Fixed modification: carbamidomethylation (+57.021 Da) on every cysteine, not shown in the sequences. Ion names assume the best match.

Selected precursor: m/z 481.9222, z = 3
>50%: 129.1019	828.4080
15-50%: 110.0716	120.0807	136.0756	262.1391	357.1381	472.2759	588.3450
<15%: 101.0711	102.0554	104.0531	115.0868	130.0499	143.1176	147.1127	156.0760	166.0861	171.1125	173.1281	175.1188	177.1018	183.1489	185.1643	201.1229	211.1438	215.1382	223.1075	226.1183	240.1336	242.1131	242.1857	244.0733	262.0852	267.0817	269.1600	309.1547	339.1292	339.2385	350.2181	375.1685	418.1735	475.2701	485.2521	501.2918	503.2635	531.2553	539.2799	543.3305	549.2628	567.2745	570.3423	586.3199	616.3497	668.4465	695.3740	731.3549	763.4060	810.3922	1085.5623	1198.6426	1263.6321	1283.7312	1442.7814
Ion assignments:
* 242.1131 = PGS internal
* 242.1857 = b_2+
* 262.1391 = y_2+
* 339.2385 = PLK internal
* 357.1381 = PGSD internal
* 375.1685 = CTI internal
* 472.2759 = y_4+
* 475.2701 = a_4+
* 485.2521 = b_4-H2O+
* 503.2635 = b_4+
* 567.2745 = PGSDPL internal
* 616.3497 = b_5+
* 731.3549 = y_7+
* 810.3922 = y_8-H2O+
* 828.4080 = y_8+
Putative IDs:
1. IKCTIPGSDPLKD: 99%
Mods: only the fixed ones | Formula: C62H106N16O21S | Theoretical neutral mass: 1442.7439 Da | Precursor error: +0.6 ppm | Share of listed intensity explained: 31% | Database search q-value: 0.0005 | From protein: Phospholipase A2 (Pla2g1b, Q9Z0Y2) | Species: Mus musculus | Order not fixed by the main ion series: I1-K2, C3-T4, G7-D9, P10-L11, K12-D13

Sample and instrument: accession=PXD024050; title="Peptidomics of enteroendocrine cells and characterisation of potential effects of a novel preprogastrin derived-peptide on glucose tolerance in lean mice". The sample was taken from Mus musculus. Sample preparation did not include digestion with a protease. The spectra were recorded on Q Exactive.